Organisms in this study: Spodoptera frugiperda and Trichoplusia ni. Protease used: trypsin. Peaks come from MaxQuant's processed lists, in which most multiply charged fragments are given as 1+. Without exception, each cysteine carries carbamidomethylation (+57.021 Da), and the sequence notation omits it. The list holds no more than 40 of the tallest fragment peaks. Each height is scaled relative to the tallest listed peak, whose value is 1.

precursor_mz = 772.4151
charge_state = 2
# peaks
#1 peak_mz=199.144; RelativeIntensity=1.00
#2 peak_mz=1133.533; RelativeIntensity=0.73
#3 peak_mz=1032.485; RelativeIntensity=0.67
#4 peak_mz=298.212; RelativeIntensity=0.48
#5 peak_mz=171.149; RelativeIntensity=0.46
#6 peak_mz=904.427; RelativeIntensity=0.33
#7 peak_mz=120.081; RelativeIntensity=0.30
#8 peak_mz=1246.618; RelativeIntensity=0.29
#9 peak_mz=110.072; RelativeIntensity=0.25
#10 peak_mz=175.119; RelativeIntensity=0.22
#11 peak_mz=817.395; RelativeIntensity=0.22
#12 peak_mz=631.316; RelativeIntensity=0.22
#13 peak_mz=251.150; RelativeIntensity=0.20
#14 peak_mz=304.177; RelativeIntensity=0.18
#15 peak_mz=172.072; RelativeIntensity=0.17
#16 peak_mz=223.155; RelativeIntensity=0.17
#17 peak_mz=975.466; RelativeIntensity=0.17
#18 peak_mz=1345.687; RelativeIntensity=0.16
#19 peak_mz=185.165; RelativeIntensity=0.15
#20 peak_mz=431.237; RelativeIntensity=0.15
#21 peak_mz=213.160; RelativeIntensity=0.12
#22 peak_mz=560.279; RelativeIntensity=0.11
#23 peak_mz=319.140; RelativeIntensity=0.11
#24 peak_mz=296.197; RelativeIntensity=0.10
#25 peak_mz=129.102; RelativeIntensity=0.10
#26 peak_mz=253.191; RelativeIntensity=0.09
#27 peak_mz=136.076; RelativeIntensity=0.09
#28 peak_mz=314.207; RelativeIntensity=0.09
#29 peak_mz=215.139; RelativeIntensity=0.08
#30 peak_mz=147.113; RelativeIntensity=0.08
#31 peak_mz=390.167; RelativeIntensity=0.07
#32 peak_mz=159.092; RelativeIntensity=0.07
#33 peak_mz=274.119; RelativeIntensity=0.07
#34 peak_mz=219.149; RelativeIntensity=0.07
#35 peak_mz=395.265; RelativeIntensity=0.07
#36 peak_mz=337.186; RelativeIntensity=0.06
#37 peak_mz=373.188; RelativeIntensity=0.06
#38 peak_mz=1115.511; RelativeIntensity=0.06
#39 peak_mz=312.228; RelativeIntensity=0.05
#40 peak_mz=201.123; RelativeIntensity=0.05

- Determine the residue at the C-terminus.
  Arginine (R).

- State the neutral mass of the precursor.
  1542.816 Da [(m/z − 1.00728) × 2].

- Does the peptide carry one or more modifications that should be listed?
  No, there is none to report.

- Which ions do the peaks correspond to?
  y1 175.119
y3 431.237
y4 560.279
y5 631.316
y6 817.395
y7 904.427
y8 975.466
y9 1032.485
y10 1133.533
y11 1246.618
y12 1345.687
b2 199.144
b3 298.212
a2 171.149
internal VL-28 185.165
internal VL 213.160
internal LT 215.139
internal SW 274.119
internal VLT-18 296.197
internal VVL 312.228
internal VLT 314.207
imm W 159.092

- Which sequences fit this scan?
  VVVLTGASWAEQQR
Confidence in the match: very strong

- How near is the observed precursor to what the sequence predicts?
  Computed m/z 772.4150, giving +0.1 ppm error.

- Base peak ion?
  That peak, m/z 199.144, is b2: the first 2 residues (VV), charge 1+.

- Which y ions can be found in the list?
  y1, y3, y4, y5, y6, y7, y8, y9, y10, y11 and y12.

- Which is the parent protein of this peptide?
  E1 ubiquitin-activating enzyme (LOC118269427, A0A2H1X2R9, Spodoptera frugiperda), residues 154 to 167.